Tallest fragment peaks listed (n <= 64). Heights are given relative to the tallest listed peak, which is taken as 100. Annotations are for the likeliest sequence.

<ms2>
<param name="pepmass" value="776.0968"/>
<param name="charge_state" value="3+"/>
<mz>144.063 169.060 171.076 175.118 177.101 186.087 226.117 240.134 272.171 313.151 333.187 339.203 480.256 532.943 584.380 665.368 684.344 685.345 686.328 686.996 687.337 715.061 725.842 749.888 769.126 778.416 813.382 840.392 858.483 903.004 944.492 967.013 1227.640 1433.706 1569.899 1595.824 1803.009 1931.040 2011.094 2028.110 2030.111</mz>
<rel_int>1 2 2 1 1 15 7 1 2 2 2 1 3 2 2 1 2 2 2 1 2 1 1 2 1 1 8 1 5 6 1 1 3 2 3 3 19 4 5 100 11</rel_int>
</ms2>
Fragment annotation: no assignments
Putative peptide: no reliable match
Neutral mass: 2325.269 Da

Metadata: Sample from Homo sapiens. Recorded for this sample: material: kidney glomeruli (laser-microdissected, FFPE biopsy); clinical group: primary focal segmental glomerulosclerosis. The digest was prepared with trypsin. The mass spectrometer was Q Exactive.